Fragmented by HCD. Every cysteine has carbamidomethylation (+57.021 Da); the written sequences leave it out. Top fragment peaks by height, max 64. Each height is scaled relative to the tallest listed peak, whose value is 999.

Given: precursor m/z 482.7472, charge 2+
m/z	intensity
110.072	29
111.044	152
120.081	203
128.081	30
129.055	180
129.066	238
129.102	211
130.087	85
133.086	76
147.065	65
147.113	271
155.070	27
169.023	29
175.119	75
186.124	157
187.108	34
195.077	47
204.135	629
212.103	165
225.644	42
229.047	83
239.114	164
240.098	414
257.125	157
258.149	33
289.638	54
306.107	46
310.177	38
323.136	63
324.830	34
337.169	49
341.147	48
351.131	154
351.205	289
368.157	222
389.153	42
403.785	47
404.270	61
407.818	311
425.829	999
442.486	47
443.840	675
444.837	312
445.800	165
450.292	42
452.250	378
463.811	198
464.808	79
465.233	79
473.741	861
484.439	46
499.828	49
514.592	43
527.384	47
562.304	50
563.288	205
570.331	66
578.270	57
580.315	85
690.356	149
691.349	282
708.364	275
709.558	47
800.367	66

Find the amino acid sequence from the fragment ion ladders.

Neutral mass 963.480 Da (precursor m/z 482.7472, 2+).

From the C-terminus, the y series, with water plus one proton (19.018) as its origin:
y1 147.113: +128.095 = K
y2 204.135: +57.022 = G
y3 351.205: +147.070 = F
y4 452.250: +101.045 = T
y5 580.315: +128.065 = Q
y6 708.364: +128.049 = Q
Between the last y ion and the whole peptide (MH+): 256.12 = perhaps Q + Q

Combined: [256.12 Da]QQTFGK. These steps give only the mass of each gap.

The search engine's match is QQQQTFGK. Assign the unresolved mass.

256.12 Da is QQ, whose residues add up to 256.117.
Whole peptide: calculated 963.477 Da, measured 963.480.

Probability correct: 0.99
Fragment assignments: prec-H2O++ at 473.741; y2 at 204.135; b2-NH3 at 240.098; y4 at 452.250; y3 at 351.205; y6-NH3 at 691.349; y6 at 708.364; y1 at 147.113; b3-NH3 at 368.157; y1-H2O at 129.102; y5-NH3 at 563.288; immonium F at 120.081; b2-H2O at 239.114; b2 at 257.125; y2-H2O at 186.124; y6-H2O at 690.356; y1-NH3 at 130.087; y5 at 580.315; b7-H2O at 800.367; y5-H2O at 562.304; y2-NH3 at 187.108